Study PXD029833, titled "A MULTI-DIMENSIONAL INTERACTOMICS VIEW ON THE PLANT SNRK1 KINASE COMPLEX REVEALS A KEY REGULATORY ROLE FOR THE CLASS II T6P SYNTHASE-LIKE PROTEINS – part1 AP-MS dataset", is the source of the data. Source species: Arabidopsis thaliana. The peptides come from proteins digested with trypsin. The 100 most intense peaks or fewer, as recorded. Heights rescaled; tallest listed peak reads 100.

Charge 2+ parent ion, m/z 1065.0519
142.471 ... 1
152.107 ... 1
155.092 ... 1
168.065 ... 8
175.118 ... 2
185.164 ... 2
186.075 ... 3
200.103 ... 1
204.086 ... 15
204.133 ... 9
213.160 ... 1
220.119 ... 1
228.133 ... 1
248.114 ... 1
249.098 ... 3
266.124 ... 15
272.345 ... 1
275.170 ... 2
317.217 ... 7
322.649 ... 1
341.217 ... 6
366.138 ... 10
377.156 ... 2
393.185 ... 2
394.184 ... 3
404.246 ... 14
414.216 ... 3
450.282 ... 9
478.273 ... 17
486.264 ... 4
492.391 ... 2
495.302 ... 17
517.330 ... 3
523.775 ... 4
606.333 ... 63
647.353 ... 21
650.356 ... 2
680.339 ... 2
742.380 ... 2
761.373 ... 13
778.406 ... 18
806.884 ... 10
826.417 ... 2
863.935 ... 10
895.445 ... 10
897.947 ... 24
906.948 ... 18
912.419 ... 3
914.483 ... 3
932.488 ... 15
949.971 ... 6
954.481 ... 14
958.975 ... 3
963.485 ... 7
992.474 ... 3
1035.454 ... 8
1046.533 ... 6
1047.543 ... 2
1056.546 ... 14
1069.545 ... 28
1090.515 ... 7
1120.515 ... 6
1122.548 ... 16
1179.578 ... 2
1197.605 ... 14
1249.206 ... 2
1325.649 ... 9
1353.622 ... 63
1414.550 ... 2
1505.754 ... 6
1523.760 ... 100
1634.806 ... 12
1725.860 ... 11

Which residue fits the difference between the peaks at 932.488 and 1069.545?
The separation is 137.057, consistent with histidine (H) at residue mass 137.059.

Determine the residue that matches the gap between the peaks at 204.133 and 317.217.
The spacing of 113.084 matches leucine or isoleucine (L/I), whose residue mass is 113.084.

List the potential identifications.
LVQHQPTQHPTSEELSIGK (almost certain, 99%)

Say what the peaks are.
185.164 a2, 204.133 y2, 213.160 b2, 228.133 internal VQ, 266.124 internal QH, 317.217 y3, 341.217 b3, 394.184 internal QHQ, 404.246 y4, 450.282 a4, 478.273 b4, 517.330 y5, 606.333 b5, 742.380 b13++, 806.884 b14++, 826.417 y15++, 897.947 b16-H2O++, 906.948 b16++, 914.483 b8-H2O, 932.488 b8, 949.971 y17-H2O++, 954.481 b17-H2O++, 958.975 y17++, 963.485 y9, 1056.546 p-NH3++, 1069.545 b9, 1179.578 y11-H2O, 1197.605 y11, 1325.649 y12, 1505.754 y14-H2O, 1523.760 y14, 1634.806 y15-NH3, 1725.860 b15